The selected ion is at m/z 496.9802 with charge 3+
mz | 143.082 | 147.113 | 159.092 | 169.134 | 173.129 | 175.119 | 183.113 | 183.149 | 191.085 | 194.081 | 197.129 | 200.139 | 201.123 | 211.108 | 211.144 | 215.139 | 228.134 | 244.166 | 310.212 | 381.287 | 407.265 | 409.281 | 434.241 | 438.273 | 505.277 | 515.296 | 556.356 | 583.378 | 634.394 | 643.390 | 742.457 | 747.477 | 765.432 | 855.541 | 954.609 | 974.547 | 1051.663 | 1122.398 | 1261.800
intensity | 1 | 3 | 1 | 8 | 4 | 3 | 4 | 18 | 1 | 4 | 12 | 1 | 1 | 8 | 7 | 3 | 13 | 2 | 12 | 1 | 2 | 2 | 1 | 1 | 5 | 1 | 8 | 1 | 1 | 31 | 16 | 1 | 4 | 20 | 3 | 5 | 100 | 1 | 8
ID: VQPIPVLVSGVRPK (99%)
Modified residues: none; Explained intensity: 86%; Cleavages seen: 9 of 13; Order taken from the database: V1-Q2, P3-I4, G10-R12
Peak assignments: y10 1051.663; y6 643.390; y8 855.541; int PI-CO 183.149; y7 742.457; b2 228.134; int IPV 310.212; int PV 197.129; int PV-CO 169.134; y12 1261.800; b2-NH3 211.108; y5 556.356; int PI 211.144; y9 954.609; y1 147.113; int PVLV 409.281; y2 244.166; int PIPV 407.265; a2 200.139; b4 438.273; b6 634.394; b7 747.477

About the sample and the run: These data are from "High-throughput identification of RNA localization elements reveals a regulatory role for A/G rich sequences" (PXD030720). Taxon: Mus musculus. Desthiobiotinylated in vitro transcribed RNA probes on streptavidin beads incubated with differentiated CAD or N2a cell lysate; eluates TCA-precipitated, microwave-assisted trypsin digestion; nanoAcquity UPLC with Q Exactive, HCD; MaxQuant label-free. Experimental condition: material: RNA pull-down eluate from differentiated neuronal cell lysate; extract: desthiobiotinylated RNA affinity purification. Protein cleavage by trypsin. The spectra were recorded on Q Exactive HF. Note that fragments of known charge are reported as if singly charged.